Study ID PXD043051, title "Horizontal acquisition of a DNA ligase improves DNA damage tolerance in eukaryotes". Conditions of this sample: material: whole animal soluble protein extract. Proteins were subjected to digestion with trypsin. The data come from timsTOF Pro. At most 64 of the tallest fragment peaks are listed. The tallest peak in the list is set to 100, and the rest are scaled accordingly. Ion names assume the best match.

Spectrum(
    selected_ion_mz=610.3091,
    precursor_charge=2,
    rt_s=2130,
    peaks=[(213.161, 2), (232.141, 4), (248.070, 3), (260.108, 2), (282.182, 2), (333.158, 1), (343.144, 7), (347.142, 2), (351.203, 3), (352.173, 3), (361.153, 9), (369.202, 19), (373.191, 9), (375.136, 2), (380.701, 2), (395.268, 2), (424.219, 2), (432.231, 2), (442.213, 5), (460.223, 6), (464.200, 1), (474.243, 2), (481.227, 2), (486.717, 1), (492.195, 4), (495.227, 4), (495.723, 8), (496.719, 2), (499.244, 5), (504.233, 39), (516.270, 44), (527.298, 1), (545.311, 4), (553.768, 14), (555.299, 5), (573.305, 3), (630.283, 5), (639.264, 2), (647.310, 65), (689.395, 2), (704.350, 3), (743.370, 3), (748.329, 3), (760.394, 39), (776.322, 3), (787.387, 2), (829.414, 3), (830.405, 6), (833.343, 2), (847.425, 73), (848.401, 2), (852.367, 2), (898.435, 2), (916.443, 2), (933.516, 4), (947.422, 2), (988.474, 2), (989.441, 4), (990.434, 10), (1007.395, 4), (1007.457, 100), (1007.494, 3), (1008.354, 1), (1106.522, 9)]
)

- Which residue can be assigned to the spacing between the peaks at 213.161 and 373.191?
  They sit 160.030 apart, and that matches cysteine (C) with carbamidomethylation (residue mass 160.031).

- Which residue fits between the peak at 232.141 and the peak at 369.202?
  They sit 137.061 apart, and that matches histidine (H) (residue mass 137.059).

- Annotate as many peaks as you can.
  {"y2 +GR": 232.141, "y3 +H": 369.202, "y4 +F": 516.270, "y5 +M": 647.310, "y6 +L": 760.394, "y6++": 380.701, "y7 +S": 847.425, "y7++": 424.219, "y8 +C[Carbamidomethyl]": 1007.457, "y8++": 504.233, "y9 +V": 1106.522, "y9++": 553.768, "b2 +LV": 213.161, "b3 +C[Carbamidomethyl]": 373.191, "b4 +S": 460.223, "b5 +L": 573.305, "b6 +M": 704.350, "b8 +FH": 988.474, "y3-NH3": 352.173, "y4-NH3": 499.244, "y5-NH3": 630.283, "y6-NH3": 743.370, "y7-H2O": 829.414, "y7-NH3": 830.405, "y8-H2O": 989.441, "y8-NH3": 990.434, "y8-H2O++": 495.227, "y8-NH3++": 495.723, "b4-H2O": 442.213, "b5-H2O": 555.299, "a4": 432.231, "a5": 545.311, "C[Carbamidomethyl]S internal": 248.070, "VC[Carbamidomethyl] internal": 260.108, "C[Carbamidomethyl]SL-H2O internal": 343.144, "VC[Carbamidomethyl]S internal": 347.142, "C[Carbamidomethyl]SL internal": 361.153, "C[Carbamidomethyl]SLM internal": 492.195}

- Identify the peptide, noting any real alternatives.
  {"LVC[Carbamidomethyl]SLMFHGR": "99%"}

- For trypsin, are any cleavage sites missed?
  There are none.

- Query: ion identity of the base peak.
  m/z 1007.457 is labelled y8, which refers to the last 8 residues (CSLMFHGR), charge 1+.

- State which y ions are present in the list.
  y2, y3, y4, y5, y6, y7, y8 and y9.

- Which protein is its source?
  Small ribosomal subunit protein uS7 domain-containing protein (EDS130_LOCUS3077, A0A813QFV2, Adineta ricciae), residues 73 to 82; the same sequence is also encoded elsewhere (other genes: 5).